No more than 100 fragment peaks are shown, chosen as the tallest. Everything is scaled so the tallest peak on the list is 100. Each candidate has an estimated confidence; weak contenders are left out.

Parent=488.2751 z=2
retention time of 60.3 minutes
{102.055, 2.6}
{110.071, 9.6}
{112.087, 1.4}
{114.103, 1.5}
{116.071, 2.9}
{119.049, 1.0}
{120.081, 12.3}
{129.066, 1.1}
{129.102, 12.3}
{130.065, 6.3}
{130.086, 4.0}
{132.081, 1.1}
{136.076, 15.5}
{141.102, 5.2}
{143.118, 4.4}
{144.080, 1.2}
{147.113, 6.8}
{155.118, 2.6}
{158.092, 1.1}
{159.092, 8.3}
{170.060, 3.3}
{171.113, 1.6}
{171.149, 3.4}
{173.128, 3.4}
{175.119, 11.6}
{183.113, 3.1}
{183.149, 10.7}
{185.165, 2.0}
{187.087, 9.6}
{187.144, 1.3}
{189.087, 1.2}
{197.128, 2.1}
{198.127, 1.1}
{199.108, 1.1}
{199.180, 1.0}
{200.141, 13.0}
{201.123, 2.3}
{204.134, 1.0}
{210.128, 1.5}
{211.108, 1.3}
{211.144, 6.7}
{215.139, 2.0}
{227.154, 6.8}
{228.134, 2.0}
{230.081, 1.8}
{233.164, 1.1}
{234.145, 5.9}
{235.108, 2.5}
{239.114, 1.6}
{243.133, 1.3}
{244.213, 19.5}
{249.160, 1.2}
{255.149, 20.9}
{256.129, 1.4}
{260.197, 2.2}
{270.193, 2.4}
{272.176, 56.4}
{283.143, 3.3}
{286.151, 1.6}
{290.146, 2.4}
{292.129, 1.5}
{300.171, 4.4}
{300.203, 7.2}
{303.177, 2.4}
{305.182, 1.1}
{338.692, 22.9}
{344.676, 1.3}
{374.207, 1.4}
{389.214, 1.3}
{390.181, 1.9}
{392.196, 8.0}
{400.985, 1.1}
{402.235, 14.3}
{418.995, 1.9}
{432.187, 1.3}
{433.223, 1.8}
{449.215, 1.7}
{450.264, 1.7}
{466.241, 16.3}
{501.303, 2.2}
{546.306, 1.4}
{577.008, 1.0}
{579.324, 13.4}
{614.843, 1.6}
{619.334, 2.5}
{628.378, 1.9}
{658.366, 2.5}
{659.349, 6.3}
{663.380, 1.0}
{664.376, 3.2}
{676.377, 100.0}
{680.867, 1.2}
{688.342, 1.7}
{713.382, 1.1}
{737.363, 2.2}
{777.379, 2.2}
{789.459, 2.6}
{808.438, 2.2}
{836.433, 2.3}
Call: WIPLYQR (99%)
Formula: C48H70N12O10; Calculated mass: 974.5338 Da; Precursor mass error: +1.9 ppm; Matched intensity: 51%; Protein match: Signal recognition particle subunit SRP72 (EHI_131200, C4LXI8); Species: Entamoeba histolytica; Neutral mass: 974.536 Da; Residues whose order the peaks leave open: none
Peak annotations: 112.087 imm(R-NH3) | 136.076 imm(Y) | 158.092 y1-NH3 | 159.092 imm(W) | 175.119 y1 | 183.149 int IP-CO | 211.144 int IP | 272.176 a2 | 286.151 y2-NH3 | 292.129 int YQ | 300.171 b2 | 303.177 y2 | 338.692 y5 2+ | 374.207 int PLY | 449.215 y3-NH3 | 466.241 y3 | 579.324 y4 | 659.349 y5-NH3 | 676.377 y5 | 789.459 y6

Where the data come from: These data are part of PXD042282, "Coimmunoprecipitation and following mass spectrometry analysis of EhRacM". The sample derives from Entamoeba histolytica HM-1:IMSS. The digestion used trypsin. Recorded on Orbitrap Fusion Lumos.